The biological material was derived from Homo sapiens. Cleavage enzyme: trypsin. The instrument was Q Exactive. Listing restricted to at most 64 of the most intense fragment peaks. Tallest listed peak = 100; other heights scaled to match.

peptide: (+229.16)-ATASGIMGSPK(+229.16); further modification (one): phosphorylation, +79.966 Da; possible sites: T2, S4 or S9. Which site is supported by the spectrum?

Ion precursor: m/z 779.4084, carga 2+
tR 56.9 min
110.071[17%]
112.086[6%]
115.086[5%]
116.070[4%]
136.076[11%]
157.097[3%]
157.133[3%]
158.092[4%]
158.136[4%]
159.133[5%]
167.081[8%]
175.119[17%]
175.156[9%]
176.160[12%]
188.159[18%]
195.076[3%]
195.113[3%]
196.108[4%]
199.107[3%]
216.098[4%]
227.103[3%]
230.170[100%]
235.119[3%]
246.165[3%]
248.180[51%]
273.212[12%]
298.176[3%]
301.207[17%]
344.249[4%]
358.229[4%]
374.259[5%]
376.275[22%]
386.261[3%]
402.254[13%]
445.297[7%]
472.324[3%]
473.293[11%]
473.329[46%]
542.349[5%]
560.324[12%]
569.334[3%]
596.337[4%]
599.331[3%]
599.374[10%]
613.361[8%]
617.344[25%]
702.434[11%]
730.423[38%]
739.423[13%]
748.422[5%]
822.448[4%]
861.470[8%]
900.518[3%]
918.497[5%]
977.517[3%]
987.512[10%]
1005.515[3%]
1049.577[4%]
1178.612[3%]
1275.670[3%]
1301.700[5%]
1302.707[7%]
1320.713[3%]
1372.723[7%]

Localized to S9: (+229.16)-ATASGIMGS(+79.97)PK(+229.16). Looking at b4 at 560.324, b5 at 617.344 and b7 at 861.470, the match is with S9, not with S4. b2 at 402.254, b4 at 560.324 and b5 at 617.344 can be explained by S9 but not by T2.

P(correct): 0.99
Peak identities: 376.28: y1, 473.33: y2, 301.21: b1, 402.25: b2, 473.29: b3, 560.32: b4, 617.34: b5, 730.42: b6, 861.47: b7, 918.50: b8, 542.35: y3-98, 599.37: y4-98, 900.52: y7-98, 599.33: b5-18, 987.51: b9-98, 273.21: a1, 374.26: a2, 445.30: a3, 702.43: a6, 216.10: ASG internal, 230.17: tag ion